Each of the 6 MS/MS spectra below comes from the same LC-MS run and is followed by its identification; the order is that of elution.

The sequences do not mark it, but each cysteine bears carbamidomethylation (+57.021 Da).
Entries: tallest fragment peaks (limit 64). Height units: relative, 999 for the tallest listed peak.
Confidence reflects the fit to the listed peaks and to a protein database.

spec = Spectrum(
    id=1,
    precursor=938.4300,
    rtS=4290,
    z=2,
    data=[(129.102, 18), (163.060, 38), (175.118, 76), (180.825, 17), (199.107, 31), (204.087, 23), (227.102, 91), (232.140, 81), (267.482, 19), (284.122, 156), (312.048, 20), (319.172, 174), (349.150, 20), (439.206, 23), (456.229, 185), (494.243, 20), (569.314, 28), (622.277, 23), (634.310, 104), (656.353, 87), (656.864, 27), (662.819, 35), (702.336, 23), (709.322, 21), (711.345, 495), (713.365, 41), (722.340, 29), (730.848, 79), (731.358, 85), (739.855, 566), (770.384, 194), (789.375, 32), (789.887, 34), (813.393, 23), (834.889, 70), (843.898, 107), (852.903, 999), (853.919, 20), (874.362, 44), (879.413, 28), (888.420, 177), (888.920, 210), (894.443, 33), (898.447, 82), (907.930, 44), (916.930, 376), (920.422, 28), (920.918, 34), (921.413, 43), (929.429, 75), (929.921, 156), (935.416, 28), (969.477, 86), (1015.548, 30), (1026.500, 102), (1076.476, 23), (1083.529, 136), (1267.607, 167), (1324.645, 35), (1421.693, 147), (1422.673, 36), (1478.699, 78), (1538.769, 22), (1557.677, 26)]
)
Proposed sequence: [+43.0058]-GAPEGPGPSGGAQGGSIHSGR
Confidence in the match: high, 90%
Other possibilities: none
Modified residues: carbamylation on the N-terminus
Bonds covered: 18 of 20
Protein: Sulfiredoxin-1 (SRXN1, Q9BYN0)
Protein positions: 17-37
Observed mass: 1874.845 Da
Assigned peaks:
m/z 175.118: y1
m/z 232.140: y2
m/z 319.172: y3
m/z 456.229: y4
m/z 569.314: y5
m/z 656.353: y6
m/z 713.365: y7
m/z 770.384: y8
m/z 898.447: y9
m/z 969.477: y10
m/z 1026.500: y11
m/z 1083.529: y12
m/z 1267.607: y14
m/z 634.310: y14^2+
m/z 1324.645: y15
m/z 662.819: y15^2+
m/z 1421.693: y16
m/z 711.345: y16^2+
m/z 1478.699: y17
m/z 739.855: y17^2+
m/z 852.903: y19^2+
m/z 888.420: y20^2+
m/z 1557.677: b18
m/z 439.206: y4-NH3
m/z 702.336: y16-H2O^2+
m/z 730.848: y17-H2O^2+
m/z 843.898: y19-H2O^2+
m/z 879.413: y20-H2O^2+
m/z 929.429: parent-H2O^2+
m/z 929.921: parent-NH3^2+
m/z 199.107: int PE-CO
m/z 227.102: int PE
m/z 284.122: int PEG
m/z 888.920: y20^2+ M+1

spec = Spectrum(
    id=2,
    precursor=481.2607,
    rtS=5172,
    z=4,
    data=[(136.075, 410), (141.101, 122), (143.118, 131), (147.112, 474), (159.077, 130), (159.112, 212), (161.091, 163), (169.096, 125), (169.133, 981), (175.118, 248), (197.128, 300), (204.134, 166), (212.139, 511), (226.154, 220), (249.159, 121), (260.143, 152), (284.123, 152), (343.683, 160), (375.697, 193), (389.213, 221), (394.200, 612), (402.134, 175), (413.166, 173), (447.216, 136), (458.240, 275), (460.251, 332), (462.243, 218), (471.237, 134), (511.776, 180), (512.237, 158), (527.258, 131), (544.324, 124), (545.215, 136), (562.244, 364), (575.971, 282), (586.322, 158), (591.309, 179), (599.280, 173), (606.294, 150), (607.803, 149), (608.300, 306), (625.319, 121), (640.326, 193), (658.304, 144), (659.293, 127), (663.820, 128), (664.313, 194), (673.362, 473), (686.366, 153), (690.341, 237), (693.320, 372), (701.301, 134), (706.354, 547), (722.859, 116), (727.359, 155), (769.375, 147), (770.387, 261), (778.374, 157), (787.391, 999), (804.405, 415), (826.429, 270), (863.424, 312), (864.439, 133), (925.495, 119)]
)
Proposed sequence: PVSVKPGEEVIPKDENGK
Confidence in the match: very high, 99%
Other possibilities: none
Modified residues: none
Bonds covered: 10 of 17
Observed mass: 1921.014 Da
Assigned peaks:
m/z 147.112: y1
m/z 204.134: y2
m/z 447.216: y4
m/z 562.244: y5
m/z 690.341: y6
m/z 787.391: y7
m/z 394.200: y7^2+
m/z 706.354: y13^2+
m/z 471.237: y13^3+
m/z 575.971: y16^3+
m/z 197.128: b2
m/z 462.243: b9^2+
m/z 511.776: b10^2+
m/z 545.215: y5-NH3
m/z 769.375: y7-H2O
m/z 389.213: b8-NH3^2+
m/z 169.133: a2
m/z 284.123: int PGE
m/z 413.166: int PGEE
m/z 512.237: int PGEEV
m/z 625.319: int PGEEVI

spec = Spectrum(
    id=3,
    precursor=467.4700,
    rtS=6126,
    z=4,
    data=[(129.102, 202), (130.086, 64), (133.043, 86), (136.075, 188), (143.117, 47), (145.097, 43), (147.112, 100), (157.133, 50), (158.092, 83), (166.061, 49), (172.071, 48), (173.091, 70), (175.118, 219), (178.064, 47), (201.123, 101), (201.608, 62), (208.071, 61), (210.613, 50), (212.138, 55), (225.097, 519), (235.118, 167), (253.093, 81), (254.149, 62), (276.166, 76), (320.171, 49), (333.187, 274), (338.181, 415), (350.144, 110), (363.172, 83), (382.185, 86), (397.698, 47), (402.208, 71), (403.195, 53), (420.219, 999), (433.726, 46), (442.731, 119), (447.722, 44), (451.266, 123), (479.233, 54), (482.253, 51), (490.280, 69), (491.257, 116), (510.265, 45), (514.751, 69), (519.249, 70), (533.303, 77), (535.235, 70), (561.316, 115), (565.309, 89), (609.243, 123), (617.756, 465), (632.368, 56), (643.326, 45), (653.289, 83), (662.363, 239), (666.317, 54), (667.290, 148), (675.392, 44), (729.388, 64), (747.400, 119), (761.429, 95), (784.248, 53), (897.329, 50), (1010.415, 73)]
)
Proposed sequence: SHLLNCCPHDVLSGTR via the M+1 peak
Confidence in the match: high, 90%
Other possibilities: none
Modified residues: only the fixed ones
Bonds covered: 14 of 15
Protein: Putative RNA-binding protein Luc7-like 2 (LUC7L2, Q9Y383)
Protein positions: 38-53
Observed mass: 1865.851 Da (M+1 peak)
Assigned peaks:
m/z 175.118: y1
m/z 276.166: y2
m/z 333.187: y3
m/z 420.219: y4
m/z 210.613: y4^2+
m/z 533.303: y5
m/z 632.368: y6
m/z 747.400: y7
m/z 442.731: y8^2+
m/z 491.257: y9^2+
m/z 225.097: b2
m/z 338.181: b3
m/z 451.266: b4
m/z 565.309: b5
m/z 363.172: b6^2+
m/z 617.756: b10^2+
m/z 667.290: b11^2+
m/z 158.092: y1-NH3
m/z 402.208: y4-H2O
m/z 403.195: y4-NH3
m/z 201.608: y4-H2O^2+
m/z 729.388: y7-H2O
m/z 433.726: y8-H2O^2+
m/z 482.253: y9-H2O^2+
m/z 320.171: b3-H2O
m/z 609.243: b10-NH3^2+
m/z 201.123: int LS
m/z 235.118: int PH
m/z 253.093: int HD
m/z 350.144: int PHD
m/z 133.043: imm. C(cam)

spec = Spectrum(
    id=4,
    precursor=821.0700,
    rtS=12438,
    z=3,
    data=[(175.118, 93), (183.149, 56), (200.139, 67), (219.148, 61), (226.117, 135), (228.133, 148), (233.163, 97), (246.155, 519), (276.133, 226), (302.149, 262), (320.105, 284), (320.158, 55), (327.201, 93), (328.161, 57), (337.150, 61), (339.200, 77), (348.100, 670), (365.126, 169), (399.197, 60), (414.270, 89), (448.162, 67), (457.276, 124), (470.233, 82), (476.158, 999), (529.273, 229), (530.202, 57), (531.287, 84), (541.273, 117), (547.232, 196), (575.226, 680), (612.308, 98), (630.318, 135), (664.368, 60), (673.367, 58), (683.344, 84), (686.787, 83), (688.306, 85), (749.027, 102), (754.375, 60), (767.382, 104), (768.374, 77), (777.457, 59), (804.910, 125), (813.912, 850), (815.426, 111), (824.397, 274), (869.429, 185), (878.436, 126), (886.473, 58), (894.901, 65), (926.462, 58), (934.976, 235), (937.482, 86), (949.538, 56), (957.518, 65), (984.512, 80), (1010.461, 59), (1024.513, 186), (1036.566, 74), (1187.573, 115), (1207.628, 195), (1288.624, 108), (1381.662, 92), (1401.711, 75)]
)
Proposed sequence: CGFQVLEPQLTYSIGHTPADAR via the M+1 peak
Confidence in the match: high, 90%
Other possibilities: none
Modified residues: only the fixed ones
Bonds covered: 16 of 21
Protein: NAD(P)H dehydrogenase [quinone] 1 (NQO1, P15559)
Protein positions: 180-201
Observed mass: 2460.188 Da (M+1 peak)
Assigned peaks:
m/z 175.118: y1
m/z 246.155: y2
m/z 529.273: y5
m/z 630.318: y6
m/z 767.382: y7
m/z 824.397: y8
m/z 937.482: y9
m/z 1024.513: y10
m/z 1187.573: y11
m/z 1288.624: y12
m/z 1401.711: y13
m/z 813.912: y15^2+
m/z 878.436: y16^2+
m/z 934.976: y17^2+
m/z 984.512: y18^2+
m/z 365.126: b3
m/z 612.308: y6-H2O
m/z 804.910: y15-H2O^2+
m/z 869.429: y16-H2O^2+
m/z 926.462: y17-NH3^2+
m/z 476.158: b4-NH3
m/z 575.226: b5-NH3
m/z 688.306: b6-NH3
m/z 200.139: int QV-CO
m/z 226.117: int PQ
m/z 228.133: int QV
m/z 276.133: int FQ
m/z 339.200: int PQL

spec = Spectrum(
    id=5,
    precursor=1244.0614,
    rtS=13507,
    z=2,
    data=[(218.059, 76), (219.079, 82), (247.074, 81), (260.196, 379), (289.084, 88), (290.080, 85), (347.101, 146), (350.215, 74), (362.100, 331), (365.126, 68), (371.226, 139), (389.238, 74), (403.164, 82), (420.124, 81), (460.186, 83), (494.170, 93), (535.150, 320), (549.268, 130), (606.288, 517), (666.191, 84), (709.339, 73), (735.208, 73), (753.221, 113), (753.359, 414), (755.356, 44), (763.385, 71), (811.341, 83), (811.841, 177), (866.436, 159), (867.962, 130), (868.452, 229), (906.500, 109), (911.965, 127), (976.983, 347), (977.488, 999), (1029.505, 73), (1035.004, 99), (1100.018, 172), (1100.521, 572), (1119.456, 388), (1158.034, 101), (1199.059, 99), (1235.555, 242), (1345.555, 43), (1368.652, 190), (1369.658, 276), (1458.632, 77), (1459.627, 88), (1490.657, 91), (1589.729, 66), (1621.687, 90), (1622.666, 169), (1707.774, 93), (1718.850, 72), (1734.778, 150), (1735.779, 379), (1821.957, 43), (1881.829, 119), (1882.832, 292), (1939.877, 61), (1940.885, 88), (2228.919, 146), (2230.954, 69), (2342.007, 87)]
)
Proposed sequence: [+42.0106]-MDMDMSPLRPQNYLFGCELK
Confidence in the match: very high, 99%
Other possibilities: none
Modified residues: acetylation on the N-terminus
Bonds covered: 13 of 19
Protein: Nucleophosmin (NPM1, P06748)
Protein positions: 5-24
Observed mass: 2486.108 Da
Assigned peaks:
m/z 260.196: y2
m/z 389.238: y3
m/z 549.268: y4
m/z 606.288: y5
m/z 753.359: y6
m/z 866.436: y7
m/z 1029.505: y8
m/z 1368.652: y11
m/z 976.983: y16^2+
m/z 1100.018: y18^2+
m/z 289.084: b2
m/z 420.124: b3
m/z 535.150: b4
m/z 666.191: b5
m/z 753.221: b6
m/z 1119.456: b9
m/z 1621.687: b13
m/z 811.341: b13^2+
m/z 1734.778: b14
m/z 1881.829: b15
m/z 371.226: y3-H2O
m/z 735.208: b6-H2O
m/z 1235.555: parent-NH3^2+
m/z 218.059: int GC
m/z 219.079: int MS
m/z 247.074: int DM
m/z 290.080: int CE
m/z 347.101: int GCE
m/z 362.100: int DMD
m/z 365.126: int FGC
m/z 403.164: int CEL
m/z 460.186: int GCEL
m/z 494.170: int FGCE
m/z 1369.658: y11 M+1

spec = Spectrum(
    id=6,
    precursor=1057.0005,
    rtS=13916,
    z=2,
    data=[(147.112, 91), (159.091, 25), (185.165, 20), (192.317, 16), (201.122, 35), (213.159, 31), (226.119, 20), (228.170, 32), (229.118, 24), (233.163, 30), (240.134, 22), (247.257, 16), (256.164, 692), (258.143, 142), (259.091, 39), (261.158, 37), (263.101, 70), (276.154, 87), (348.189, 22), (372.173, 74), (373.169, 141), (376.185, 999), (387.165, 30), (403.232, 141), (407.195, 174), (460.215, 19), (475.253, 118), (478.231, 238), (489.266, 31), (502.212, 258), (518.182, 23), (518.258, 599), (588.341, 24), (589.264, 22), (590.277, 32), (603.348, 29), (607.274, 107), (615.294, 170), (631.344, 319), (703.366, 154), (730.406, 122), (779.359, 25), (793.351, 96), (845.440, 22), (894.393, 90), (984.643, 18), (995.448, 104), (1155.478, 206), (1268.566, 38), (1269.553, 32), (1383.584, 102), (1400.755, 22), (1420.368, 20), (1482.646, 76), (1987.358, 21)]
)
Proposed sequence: [+43.0058]-VIFDIVDLCTTWEAMEK
Confidence in the match: very high, 99%
Other possibilities: none
Modified residues: carbamylation on the N-terminus
Bonds covered: 15 of 16
Protein: Aldo-keto reductase family 1 member C3 (AKR1C3, P42330)
Protein positions: 137-153
Observed mass: 2111.986 Da
Assigned peaks:
m/z 147.112: y1
m/z 276.154: y2
m/z 407.195: y3
m/z 478.231: y4
m/z 607.274: y5
m/z 793.351: y6
m/z 894.393: y7
m/z 995.448: y8
m/z 1155.478: y9
m/z 1268.566: y10
m/z 1383.584: y11
m/z 1482.646: y12
m/z 256.164: b2
m/z 403.232: b3
m/z 518.258: b4
m/z 631.344: b5
m/z 730.406: b6
m/z 845.440: b7
m/z 258.143: y2-H2O
m/z 460.215: y4-H2O
m/z 589.264: y5-H2O
m/z 228.170: a2
m/z 603.348: a5
m/z 185.165: int IV-CO
m/z 201.122: int DI-CO
m/z 213.159: int IV
m/z 229.118: int DI
m/z 233.163: int IF-CO
m/z 261.158: int IF
m/z 263.101: int FD
m/z 376.185: int IFD
m/z 387.165: int WEA
m/z 475.253: int FDIV
m/z 489.266: int IFDI
m/z 159.091: imm. W

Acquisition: Organism: Homo sapiens. Sample conditions: material: glioblastoma cell line cells. Fragmentation: HCD.